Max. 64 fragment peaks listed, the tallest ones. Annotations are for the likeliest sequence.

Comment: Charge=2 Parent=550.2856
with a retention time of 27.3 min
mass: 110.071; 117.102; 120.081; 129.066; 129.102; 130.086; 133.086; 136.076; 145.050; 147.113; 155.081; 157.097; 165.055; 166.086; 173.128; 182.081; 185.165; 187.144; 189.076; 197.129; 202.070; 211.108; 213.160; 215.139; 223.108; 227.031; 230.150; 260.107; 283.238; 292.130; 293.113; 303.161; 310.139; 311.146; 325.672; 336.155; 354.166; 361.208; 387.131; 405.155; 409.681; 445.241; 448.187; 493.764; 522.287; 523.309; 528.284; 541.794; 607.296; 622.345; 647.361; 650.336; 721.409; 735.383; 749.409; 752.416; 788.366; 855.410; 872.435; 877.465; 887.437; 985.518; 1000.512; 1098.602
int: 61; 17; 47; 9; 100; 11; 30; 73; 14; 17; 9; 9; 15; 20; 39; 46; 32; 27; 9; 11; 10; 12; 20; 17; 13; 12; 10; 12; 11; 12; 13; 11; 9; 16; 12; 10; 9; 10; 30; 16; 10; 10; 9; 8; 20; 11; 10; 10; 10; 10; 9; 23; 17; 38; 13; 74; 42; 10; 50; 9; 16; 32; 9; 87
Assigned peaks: [(166.086, "y1"), (223.108, "y2"), (735.383, "y6"), (872.435, "y7"), (1000.512, "y8"), (650.336, "b5"), (325.672, "b5++"), (749.409, "b6"), (877.465, "b7"), (855.410, "y7-NH3"), (211.108, "b2-NH3"), (622.345, "a5"), (721.409, "a6"), (110.071, "immonium H"), (120.081, "immonium F")]
Sequence: VQHREVQGF - 99%
Matched intensity: 24%
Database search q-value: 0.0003
Residues the ladder does not order: R4-E5

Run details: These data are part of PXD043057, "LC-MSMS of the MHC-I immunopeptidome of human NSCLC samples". The sample derives from Homo sapiens. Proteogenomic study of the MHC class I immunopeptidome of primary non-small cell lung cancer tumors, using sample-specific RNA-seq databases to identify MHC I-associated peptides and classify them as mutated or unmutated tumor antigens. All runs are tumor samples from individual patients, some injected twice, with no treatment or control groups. The samples were not digested with a protease. Spectra from orbitrap.